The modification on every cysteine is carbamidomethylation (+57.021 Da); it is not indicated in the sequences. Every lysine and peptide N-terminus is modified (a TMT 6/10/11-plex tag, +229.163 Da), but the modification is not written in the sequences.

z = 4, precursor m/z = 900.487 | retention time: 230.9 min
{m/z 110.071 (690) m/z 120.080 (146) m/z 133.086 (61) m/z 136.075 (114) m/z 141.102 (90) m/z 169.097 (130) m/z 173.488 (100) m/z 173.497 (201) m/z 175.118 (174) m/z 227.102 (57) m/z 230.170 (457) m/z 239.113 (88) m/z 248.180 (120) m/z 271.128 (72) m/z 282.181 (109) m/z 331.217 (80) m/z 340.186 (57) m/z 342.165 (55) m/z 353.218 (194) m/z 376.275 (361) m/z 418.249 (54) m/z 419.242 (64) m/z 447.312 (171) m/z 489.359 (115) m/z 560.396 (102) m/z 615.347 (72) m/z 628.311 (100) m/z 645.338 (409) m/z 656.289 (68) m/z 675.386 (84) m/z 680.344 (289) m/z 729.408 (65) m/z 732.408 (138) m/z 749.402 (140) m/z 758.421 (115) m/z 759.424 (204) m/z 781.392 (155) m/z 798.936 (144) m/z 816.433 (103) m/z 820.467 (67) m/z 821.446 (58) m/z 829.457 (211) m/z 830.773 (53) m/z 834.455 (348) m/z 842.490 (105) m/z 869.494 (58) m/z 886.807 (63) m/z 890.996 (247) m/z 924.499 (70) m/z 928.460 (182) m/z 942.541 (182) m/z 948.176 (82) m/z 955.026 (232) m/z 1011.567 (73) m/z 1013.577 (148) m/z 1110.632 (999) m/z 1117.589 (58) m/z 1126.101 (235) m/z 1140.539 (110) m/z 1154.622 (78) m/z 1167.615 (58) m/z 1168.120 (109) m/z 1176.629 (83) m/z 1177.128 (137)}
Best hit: TSFDTFPDKVAIQLNDTHPALAIPELMR (confidence 99%)
Elemental formula: C157[13C]8H262N38[15N]2O47S | Monoisotopic mass: 3597.9271 Da | Intensity explained: 73% | Cleavages seen: 22 of 27 | Order not shown by the fragments: F3-D4, P7-D8, N15-D16, P24-E25, L26-M27
Marked peaks:
{m/z 110.071 (690)(immonium H) m/z 120.080 (146)(immonium F) m/z 133.086 (61)(?) m/z 136.075 (114)(?) m/z 141.102 (90)(internal PA-28) m/z 169.097 (130)(internal PA) m/z 173.488 (100)(?) m/z 173.497 (201)(?) m/z 175.118 (174)(y1) m/z 227.102 (57)(internal PE) m/z 230.170 (457)(cleaved tag) m/z 239.113 (88)(internal TH) m/z 248.180 (120)(?) m/z 271.128 (72)(?) m/z 282.181 (109)(internal PAL) m/z 331.217 (80)(b1) m/z 340.186 (57)(internal IPE) m/z 342.165 (55)(?) m/z 353.218 (194)(internal PALA) m/z 376.275 (361)(?) m/z 418.249 (54)(b2) m/z 419.242 (64)(y3) m/z 447.312 (171)(?) m/z 489.359 (115)(?) m/z 560.396 (102)(?) m/z 615.347 (72)(y11-18^2) m/z 628.311 (100)(y5-17) m/z 645.338 (409)(y5) m/z 656.289 (68)(?) m/z 675.386 (84)(?) m/z 680.344 (289)(b4) m/z 729.408 (65)(?) m/z 732.408 (138)(?) m/z 749.402 (140)(b9^2) m/z 758.421 (115)(y6) m/z 759.424 (204)(?) m/z 781.392 (155)(b5) m/z 798.936 (144)(b10^2) m/z 816.433 (103)(?) m/z 820.467 (67)(y20^3) m/z 821.446 (58)(?) m/z 829.457 (211)(y7) m/z 830.773 (53)(?) m/z 834.455 (348)(b11^2) m/z 842.490 (105)(?) m/z 869.494 (58)(?) m/z 886.807 (63)(?) m/z 890.996 (247)(b12^2) m/z 924.499 (70)(?) m/z 928.460 (182)(b6) m/z 942.541 (182)(y8) m/z 948.176 (82)(?) m/z 955.026 (232)(b13^2) m/z 1011.567 (73)(b14^2) m/z 1013.577 (148)(y9) m/z 1110.632 (999)(y10) m/z 1117.589 (58)(b16-17^2) m/z 1126.101 (235)(b16^2) m/z 1140.539 (110)(b8) m/z 1154.622 (78)(?) m/z 1167.615 (58)(b17-18^2) m/z 1168.120 (109)(b17-17^2) m/z 1176.629 (83)(b17^2) m/z 1177.128 (137)(b17^2 iso1)}

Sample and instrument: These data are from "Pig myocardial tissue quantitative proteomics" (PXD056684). Origin (species): Sus scrofa domesticus. The sample: strain: Large White; material: myocardial tissue. Proteolysis: trypsin. These are HCD spectra acquired on Orbitrap Fusion.